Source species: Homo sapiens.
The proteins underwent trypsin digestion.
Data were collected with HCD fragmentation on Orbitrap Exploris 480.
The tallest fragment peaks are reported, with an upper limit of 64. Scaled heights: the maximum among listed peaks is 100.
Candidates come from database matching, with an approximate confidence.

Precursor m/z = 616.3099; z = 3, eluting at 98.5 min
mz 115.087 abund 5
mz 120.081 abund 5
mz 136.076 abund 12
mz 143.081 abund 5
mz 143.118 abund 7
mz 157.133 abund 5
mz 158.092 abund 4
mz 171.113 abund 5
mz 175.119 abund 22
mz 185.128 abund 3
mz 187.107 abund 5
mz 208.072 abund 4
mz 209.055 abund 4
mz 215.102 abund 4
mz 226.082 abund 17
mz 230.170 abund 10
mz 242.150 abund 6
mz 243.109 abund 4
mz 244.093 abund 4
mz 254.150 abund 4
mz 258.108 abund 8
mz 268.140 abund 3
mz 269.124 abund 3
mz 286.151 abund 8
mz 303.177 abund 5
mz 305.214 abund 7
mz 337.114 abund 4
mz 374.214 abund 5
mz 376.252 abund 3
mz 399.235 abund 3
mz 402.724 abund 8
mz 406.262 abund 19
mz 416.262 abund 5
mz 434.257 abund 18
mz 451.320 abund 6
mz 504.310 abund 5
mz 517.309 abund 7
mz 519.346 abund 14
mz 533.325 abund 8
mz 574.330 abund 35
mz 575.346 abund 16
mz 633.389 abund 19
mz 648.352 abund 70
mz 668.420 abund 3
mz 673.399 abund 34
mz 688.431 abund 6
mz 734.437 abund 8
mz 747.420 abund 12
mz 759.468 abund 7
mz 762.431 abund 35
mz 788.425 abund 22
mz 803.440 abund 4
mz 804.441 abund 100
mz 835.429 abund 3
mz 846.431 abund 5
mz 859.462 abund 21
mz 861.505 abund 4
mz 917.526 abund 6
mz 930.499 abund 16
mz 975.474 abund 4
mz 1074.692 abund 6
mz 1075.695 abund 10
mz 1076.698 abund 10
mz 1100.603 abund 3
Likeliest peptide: [TMTpro]-EQGTYEDFVEGLR
ID confidence: low, 55%
Close rivals: something unlisted (low, 45%)
Matched peaks:
y1 175.119
a1 406.262
b1 434.257
immonium Y 136.076
whole tag 305.214
immonium F 120.081
y1-NH3 158.092
y7 835.429
Probable co-eluting peptide: [TMTpro]-EVDVGLAADVGTLQR [z=3] - y2 303.177, y3 416.262, y4 517.309, b2 533.325, y5 574.330, b3 648.352, y6 673.399, b4 747.420, y7 788.425, b5 804.441, y8 859.462, b6 917.526, y9 930.499, y11 1100.603